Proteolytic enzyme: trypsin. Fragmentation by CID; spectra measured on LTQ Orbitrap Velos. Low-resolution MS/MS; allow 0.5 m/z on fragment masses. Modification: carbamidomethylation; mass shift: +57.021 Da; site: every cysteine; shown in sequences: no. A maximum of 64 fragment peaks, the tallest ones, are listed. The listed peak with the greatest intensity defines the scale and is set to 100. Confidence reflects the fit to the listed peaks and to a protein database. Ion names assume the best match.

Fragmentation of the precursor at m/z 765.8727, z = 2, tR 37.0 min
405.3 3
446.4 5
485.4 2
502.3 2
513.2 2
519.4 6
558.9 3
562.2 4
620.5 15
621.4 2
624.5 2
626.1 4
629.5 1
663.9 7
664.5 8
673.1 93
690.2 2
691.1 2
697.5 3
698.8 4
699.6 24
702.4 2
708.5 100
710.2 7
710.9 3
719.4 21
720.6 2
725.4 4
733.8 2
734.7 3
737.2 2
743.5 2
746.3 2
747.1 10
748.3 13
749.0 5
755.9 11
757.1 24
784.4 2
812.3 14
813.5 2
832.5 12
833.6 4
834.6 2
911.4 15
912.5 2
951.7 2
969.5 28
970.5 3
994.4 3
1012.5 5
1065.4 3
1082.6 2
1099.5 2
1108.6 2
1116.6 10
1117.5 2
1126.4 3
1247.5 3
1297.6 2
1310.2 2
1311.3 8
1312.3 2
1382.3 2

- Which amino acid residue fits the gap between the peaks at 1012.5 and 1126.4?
  Measured gap 113.9 versus residue mass 114.0: a match to asparagine (N).

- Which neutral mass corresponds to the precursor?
  1529.731 Da. Working: subtract the proton mass 1.00728 from the m/z, then multiply by 2.

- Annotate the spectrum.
  405.3 y4 | 519.4 y5 +N | 620.5 y6 +T | 719.4 y7 +V | 832.5 y8 +I | 969.5 y9 +H | 1116.6 y10 +F | 558.9 y10++ | 1247.5 y11 +M | 624.5 y11++ | 673.1 y12++ +P | 708.5 y13++ +A | 562.2 b5 | 812.3 b7 +HI | 911.4 b8 +V | 1012.5 b9 +T | 1126.4 b10 +N | 1297.6 b12 +GN | 702.4 y7-NH3 | 784.4 a7 | 699.6 y13-H2O++ or b6 | 757.1 precursor-H2O++ | 621.4 y6 isotope | 720.6 y7 isotope | 833.6 y8 isotope | 912.5 b8 isotope | 970.5 y9 isotope | 1117.5 y10 isotope

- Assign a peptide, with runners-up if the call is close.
  DAPMFHIVTNGNSK
Conf.: firm, 99%

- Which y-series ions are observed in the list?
  y4, y5, y6, y7, y8, y9, y10, y11, y12 and y13.

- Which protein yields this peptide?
  Pectate lyase superfamily protein domain-containing protein (BN1723_010420, A0A0G4KXY5), residues 181 to 194; number of other genes with the same peptide: 3.